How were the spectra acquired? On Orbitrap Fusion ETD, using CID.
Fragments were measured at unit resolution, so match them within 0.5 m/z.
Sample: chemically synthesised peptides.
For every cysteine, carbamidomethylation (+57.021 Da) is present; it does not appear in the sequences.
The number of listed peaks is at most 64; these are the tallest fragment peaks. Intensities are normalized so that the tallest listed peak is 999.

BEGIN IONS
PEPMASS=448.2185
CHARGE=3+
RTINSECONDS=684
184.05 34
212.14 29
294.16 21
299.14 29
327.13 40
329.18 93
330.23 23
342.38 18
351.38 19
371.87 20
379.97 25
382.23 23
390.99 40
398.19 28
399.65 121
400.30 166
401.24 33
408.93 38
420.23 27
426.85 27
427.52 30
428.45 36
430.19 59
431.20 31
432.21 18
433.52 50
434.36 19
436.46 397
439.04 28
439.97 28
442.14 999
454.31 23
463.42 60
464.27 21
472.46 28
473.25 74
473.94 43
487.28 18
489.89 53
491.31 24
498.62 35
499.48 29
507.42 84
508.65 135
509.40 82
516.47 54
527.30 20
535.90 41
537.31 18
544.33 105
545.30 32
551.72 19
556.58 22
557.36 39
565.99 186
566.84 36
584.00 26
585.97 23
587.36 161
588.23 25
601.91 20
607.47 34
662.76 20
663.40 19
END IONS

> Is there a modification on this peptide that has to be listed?
Yes, it is modified: cyclisation to pyroglutamate on the N-terminus.

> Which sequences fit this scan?
(pyro)-QTVSREDGSAGPR 99%

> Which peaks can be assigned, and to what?
442.14,prec-H2O+++
565.99,y11++
400.30,y4+
544.33,y6+
329.18,y3+
401.24,y4+ isotope
545.30,y6+ isotope

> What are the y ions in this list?
y3, y4, y6 and y11.

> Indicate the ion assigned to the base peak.
That peak, m/z 442.14, is prec-H2O+++: the whole peptide after loss of water.

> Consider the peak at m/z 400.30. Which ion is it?
m/z: 400.30 | Ion: y4+ | Description: the last 4 residues (AGPR), charge 1+